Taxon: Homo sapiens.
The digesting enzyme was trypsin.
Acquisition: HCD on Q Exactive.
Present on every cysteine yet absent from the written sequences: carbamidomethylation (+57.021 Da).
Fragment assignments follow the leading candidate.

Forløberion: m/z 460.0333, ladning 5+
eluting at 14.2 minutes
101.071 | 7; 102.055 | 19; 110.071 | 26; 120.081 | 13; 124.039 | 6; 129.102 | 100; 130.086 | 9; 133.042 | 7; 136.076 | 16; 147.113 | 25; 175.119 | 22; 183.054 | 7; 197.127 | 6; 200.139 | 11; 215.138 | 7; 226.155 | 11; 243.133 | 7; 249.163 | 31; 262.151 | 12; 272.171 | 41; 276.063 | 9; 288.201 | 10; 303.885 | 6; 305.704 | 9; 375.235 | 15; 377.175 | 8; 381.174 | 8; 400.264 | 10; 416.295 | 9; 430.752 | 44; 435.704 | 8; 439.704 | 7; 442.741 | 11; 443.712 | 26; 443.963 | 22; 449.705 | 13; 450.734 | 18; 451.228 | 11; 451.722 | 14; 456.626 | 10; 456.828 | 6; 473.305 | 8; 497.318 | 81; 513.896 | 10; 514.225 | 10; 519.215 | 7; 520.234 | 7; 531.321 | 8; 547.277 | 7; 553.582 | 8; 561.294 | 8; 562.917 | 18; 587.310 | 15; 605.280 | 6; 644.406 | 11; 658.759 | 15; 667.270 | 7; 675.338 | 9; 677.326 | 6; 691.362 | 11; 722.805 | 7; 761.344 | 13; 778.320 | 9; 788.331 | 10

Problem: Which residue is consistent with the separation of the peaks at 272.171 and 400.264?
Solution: Gap of 128.093 observed, consistent with residue mass 128.095 for lysine (K).

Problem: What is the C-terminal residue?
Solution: Arginine, i.e. R.

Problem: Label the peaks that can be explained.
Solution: 101.071: Q immonium | 102.055: E immonium | 110.071: H immonium | 133.042: C(cam) immonium | 175.119: y1 | 249.163: y4++ | 272.171: y2 | 305.704: y5++ | 381.174: b6++ | 400.264: y3 | 449.705: b7++ | 456.626: precursor-NH3^5 | 456.828: precursor-NH3^5 isotope | 497.318: y4 | 514.225: b8++ | 562.917: b13+++ | 658.759: b10++ | 691.362: y11-NH3++ | 722.805: b11++ | 761.344: b6

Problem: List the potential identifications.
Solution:
1. HRHQSDHECEKLEIPKPR: near certain

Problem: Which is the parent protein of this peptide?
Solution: AN1-type zinc finger protein 1 (ZFAND1, Q8TCF1), residues 90 to 107.

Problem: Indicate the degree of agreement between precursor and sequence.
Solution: The error is +0.5 ppm relative to the theoretical m/z of 460.0331.

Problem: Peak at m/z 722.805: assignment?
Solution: m/z 722.805 is labelled b11++, which refers to the first 11 residues (HRHQSDHECEK), charge 2+.